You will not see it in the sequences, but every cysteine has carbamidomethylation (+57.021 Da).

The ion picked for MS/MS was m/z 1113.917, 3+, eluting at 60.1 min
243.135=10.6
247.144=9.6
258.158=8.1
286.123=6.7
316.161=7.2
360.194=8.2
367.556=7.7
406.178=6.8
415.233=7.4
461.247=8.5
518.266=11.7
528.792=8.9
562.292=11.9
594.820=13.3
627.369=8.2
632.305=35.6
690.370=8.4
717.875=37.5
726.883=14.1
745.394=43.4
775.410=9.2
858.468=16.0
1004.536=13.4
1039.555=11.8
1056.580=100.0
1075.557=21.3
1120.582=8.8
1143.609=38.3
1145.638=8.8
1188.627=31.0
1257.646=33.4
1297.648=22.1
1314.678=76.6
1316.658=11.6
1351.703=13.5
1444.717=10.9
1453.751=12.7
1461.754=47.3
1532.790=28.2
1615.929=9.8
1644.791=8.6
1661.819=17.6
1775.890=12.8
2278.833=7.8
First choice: VFSVEKWQALYTLLEAFGNSPTIINGNATR
Certainty: very high
PTMs: none
Formula: C153H235N39O45
From protein: Unconventional myosin-XVIIIa (MYO18A, Q92614)
Residues the ladder does not order: V1-F2, S3-E5, W7-Q8, P21-T22, N27-R30
Assignments:
461.247  y4
518.266  y5
632.305  y6
745.394  y7
858.468  y8
1056.580  y10
528.792  y10^2
1143.609  y11
1257.646  y12
1314.678  y13
1461.754  y14
1532.790  y15
1661.819  y16
247.144  b2
562.292  b5
690.370  b6
1004.536  b8
1075.557  b9
1188.627  b10
594.820  b10^2
1351.703  b11
726.883  b12^2
258.158  y2-H2O
1039.555  y10-NH3
1297.648  y13-NH3
1444.717  y14-NH3
1644.791  y16-NH3
1316.658  y24-H2O^2
316.161  b3-H2O
415.233  b4-H2O
717.875  b12-H2O^2
243.135  internal-LE

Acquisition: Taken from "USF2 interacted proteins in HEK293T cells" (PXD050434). Organism: Homo sapiens. USF2 was identified as a repressor of lysosomal genes, and this study seeks its co-repressor complex. GFP-tagged USF2 was overexpressed in HEK293T cells and pulled down with GFP-Trap beads, and the co-purified proteins were identified by LC-MS/MS. Conditions of this sample: strain: HEK293T; material: cells; genotype: overexpression of GFP-USF2; treatment: GFP-Trap pull-down (bait GFP-USF2); extract: GFP-Trap eluate. The proteins had been digested by trypsin. The instrument was Orbitrap Exploris 240, and the fragmentation method was HCD.